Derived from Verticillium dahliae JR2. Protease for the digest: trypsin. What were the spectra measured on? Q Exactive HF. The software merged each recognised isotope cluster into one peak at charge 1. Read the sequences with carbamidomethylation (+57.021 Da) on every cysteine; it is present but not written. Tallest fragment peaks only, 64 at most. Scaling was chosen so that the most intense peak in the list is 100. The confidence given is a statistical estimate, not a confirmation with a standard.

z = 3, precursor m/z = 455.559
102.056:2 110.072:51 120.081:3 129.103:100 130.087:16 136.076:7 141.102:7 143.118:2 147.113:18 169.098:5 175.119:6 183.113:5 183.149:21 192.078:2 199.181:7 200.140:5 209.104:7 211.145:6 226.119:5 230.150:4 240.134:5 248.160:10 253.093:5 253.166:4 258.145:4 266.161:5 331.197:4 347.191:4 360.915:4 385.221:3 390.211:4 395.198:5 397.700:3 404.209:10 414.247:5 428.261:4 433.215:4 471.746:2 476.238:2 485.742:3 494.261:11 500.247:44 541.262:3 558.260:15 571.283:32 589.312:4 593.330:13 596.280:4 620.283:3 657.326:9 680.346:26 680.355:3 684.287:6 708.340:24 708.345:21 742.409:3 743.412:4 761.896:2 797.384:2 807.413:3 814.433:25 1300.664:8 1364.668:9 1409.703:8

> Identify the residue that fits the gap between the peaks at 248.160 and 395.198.
The gap equals 147.038 and corresponds to methionine (M) with oxidation, which has a residue mass of 147.035.

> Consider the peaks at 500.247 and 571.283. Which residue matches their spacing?
The spacing of 71.036 matches alanine (A), whose residue mass is 71.037.

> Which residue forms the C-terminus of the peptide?
K = lysine.

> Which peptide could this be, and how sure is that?
LRDDAHVYM[Oxidation]TK
Conf.: 0.99

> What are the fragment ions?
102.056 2 ?
110.072 51 imm. H
120.081 3 ?
129.103 100 y1-H2O
130.087 16 y1-NH3
136.076 7 imm. Y
141.102 7 ?
143.118 2 ?
147.113 18 y1
169.098 5 ?
175.119 6 ?
183.113 5 ?
183.149 21 ?
192.078 2 ?
199.181 7 ?
200.140 5 ?
209.104 7 internal-AH
211.145 6 ?
226.119 5 ?
230.150 4 y2-H2O
240.134 5 ?
248.160 10 y2
253.093 5 ?
253.166 4 b2-NH3
258.145 4 ?
266.161 5 ?
331.197 4 y3-CH4SO
347.191 4 ?
360.915 4 ?
385.221 3 b3
390.211 4 ?
395.198 5 y3
397.700 3 y6++
404.209 10 b7++
414.247 5 ?
428.261 4 ?
433.215 4 y7++
471.746 2 ?
476.238 2 ?
485.742 3 b8++
494.261 11 y4-CH4SO
500.247 44 b4
541.262 3 ?
558.260 15 y4
571.283 32 b5
589.312 4 ?
593.330 13 y5-CH4SO
596.280 4 ?
620.283 3 ?
657.326 9 y5
680.346 26 a6
680.355 3 ?
684.287 6 ?
708.340 24 b6
708.345 21 ?
742.409 3 ?
743.412 4 ?
761.896 2 ?
797.384 2 ?
807.413 3 b7
814.433 25 ?
1300.664 8 ?
1364.668 9 p
1409.703 8 ?

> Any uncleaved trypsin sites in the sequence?
The sequence shows 1: after R2.

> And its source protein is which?
Aspartate aminotransferase (BJF96_g9095, A0AA45AHJ9), residues 413 to 423.

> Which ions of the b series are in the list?
b3, b4, b5, b6, b7 and b8.